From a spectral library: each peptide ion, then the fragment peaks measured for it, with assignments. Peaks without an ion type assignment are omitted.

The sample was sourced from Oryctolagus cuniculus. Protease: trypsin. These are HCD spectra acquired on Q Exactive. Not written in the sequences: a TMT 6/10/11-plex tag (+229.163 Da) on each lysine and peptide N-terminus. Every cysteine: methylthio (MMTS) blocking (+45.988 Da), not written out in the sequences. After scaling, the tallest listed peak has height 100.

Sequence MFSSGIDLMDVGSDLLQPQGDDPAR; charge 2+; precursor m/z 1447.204
* 1797.843 : 2.6 = b15
* 1684.776 : 2.7 = b14
* 1567.754 : 5.4 = y15
* 1468.694 : 3.5 = y14
* 1326.628 : 11.9 = b10
* 1211.593 : 3.7 = b9
* 1209.625 : 7.8 = y11
* 1080.553 : 3.3 = b8
* 983.445 : 2.4 = y9
* 967.473 : 13.7 = b7
* 855.397 : 11.0 = y8
* 852.445 : 5.5 = b6
* 824.453 : 3.2 = a6
* 739.361 : 6.3 = b5
* 682.342 : 5.1 = b4
* 595.311 : 5.3 = b3
* 513.193 : 3.8 = internal PQGDD
* 508.278 : 7.2 = b2
* 480.284 : 4.6 = a2
* 458.236 : 11.1 = y4
* 398.167 : 2.4 = internal PQGD
* 361.210 : 17.3 = b1
* 343.208 : 100.0 = y3
* 333.215 : 8.0 = a1
* 326.182 : 10.2 = y3-NH3
* 325.198 : 3.3 = y3-H2O
* 230.170 : 27.3 = cleaved tag
* 175.119 : 14.2 = y1
* 169.097 : 4.4 = internal PA
Probability: 0.99